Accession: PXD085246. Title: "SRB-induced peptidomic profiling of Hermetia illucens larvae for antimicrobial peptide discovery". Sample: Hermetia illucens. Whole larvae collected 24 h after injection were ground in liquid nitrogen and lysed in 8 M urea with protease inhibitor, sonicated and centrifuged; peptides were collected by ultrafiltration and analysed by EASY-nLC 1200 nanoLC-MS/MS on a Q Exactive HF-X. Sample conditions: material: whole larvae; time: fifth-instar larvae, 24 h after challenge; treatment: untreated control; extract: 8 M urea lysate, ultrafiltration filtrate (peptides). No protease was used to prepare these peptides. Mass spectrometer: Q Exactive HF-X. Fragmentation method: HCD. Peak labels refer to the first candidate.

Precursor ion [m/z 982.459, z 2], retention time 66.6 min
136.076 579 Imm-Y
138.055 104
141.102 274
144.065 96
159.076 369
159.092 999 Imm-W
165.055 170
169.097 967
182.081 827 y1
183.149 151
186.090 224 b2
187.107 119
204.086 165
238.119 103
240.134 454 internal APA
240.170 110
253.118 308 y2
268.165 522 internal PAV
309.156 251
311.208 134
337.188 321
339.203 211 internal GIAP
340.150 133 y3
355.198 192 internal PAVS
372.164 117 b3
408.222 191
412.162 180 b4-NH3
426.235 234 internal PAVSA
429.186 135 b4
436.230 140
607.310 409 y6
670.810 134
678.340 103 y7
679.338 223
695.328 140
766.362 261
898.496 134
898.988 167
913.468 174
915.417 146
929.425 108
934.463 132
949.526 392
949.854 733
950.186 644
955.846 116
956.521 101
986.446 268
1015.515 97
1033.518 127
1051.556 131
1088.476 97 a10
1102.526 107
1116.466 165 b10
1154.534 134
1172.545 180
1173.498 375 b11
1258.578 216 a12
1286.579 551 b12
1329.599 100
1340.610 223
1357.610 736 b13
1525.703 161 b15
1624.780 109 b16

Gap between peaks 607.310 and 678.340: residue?
Delta = 71.030; match: alanine (A) (residue mass 71.037).

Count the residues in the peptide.
Residues: 19.

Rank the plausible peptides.
1) ANWGYSGWGHGIAPAVSAY, 99%

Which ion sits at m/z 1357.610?
It is b13 at m/z 1357.610: the first 13 residues (ANWGYSGWGHGIA), charge 1+.

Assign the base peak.
m/z 159.092 is Imm-W: the immonium ion of tryptophan.